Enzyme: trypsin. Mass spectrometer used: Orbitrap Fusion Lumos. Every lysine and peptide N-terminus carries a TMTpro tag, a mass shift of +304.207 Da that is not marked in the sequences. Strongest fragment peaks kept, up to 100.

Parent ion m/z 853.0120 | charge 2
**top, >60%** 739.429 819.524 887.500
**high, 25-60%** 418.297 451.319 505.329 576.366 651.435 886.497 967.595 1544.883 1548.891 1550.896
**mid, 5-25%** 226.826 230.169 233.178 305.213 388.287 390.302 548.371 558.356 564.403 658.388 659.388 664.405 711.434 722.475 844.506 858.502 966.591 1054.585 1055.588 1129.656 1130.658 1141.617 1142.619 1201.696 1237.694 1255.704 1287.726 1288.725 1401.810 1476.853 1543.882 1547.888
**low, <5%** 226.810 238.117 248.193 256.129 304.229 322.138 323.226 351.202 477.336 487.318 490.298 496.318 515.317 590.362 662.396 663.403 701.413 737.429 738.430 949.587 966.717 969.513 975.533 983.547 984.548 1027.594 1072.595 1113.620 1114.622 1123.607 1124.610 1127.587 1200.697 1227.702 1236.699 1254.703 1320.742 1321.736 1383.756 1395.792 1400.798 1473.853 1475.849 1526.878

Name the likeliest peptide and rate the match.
{"LSAYFPASLK": 0.99}

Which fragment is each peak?
238.117 (int PAS-H2O) | 256.129 (int PAS) | 305.213 (cleaved tag) | 322.138 (int SAY) | 390.302 (a1) | 418.297 (b1) | 451.319 (y1) | 477.336 (a2) | 487.318 (b2-H2O) | 505.329 (b2) | 548.371 (a3) | 558.356 (b3-H2O) | 564.403 (y2) | 576.366 (b3) | 651.435 (y3) | 711.434 (a4) | 722.475 (y4) | 739.429 (b4) | 819.524 (y5) | 858.502 (a5) | 886.497 (b5) | 887.500 (b5 iso1) | 966.591 (y6) | 983.547 (b6) | 1054.585 (b7) | 1113.620 (a8) | 1114.622 (a8 iso1) | 1123.607 (b8-H2O) | 1129.656 (y7) | 1141.617 (b8) | 1200.697 (y8) | 1236.699 (b9-H2O) | 1254.703 (b9) | 1287.726 (y9)